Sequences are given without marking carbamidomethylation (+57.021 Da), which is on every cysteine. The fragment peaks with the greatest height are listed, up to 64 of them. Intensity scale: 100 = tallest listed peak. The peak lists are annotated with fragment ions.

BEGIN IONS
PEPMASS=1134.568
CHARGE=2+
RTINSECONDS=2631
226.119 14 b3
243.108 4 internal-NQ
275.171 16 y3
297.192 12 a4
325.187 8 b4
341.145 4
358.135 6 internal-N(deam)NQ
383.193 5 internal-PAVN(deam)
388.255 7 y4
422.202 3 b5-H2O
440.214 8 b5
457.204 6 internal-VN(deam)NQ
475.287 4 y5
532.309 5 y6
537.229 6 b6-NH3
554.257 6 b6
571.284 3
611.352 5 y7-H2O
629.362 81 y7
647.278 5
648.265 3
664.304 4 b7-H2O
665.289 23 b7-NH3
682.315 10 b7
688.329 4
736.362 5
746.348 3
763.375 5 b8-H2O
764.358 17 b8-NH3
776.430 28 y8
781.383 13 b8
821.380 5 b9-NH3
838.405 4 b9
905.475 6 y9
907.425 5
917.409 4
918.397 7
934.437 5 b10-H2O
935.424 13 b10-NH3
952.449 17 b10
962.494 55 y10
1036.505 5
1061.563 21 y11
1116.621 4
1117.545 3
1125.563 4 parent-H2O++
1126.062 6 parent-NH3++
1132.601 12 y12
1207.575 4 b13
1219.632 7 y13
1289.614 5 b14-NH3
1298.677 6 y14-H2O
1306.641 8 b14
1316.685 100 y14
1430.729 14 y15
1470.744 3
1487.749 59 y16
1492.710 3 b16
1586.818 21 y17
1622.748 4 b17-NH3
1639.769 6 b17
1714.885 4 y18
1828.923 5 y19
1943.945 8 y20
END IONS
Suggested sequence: GPAVN(deam)NQVGNPSAVGEFPGSLGAK
Assignment confidence: confident, 99%
Modifications: deamidation on N5 | Theoretical neutral mass: 2267.1182 Da | From protein: Phycobiliprotein ApcE (apcE, Q55544) | Residues: 488-511 | Precursor neutral mass: 2267.121 Da

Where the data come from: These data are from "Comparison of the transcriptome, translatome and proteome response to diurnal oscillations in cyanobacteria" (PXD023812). The sample was taken from Synechocystis sp. PCC 6803 substr. GT-I. Conditions of this sample: strain: PCC 6803 substrain GT-I; material: cells; medium: BG-11; setting: turbidostat photobioreactor, artificial day-night light regime, 7% CO2. The sample was digested using trypsin. Mass spectrometer Q Exactive HF, fragmentation HCD.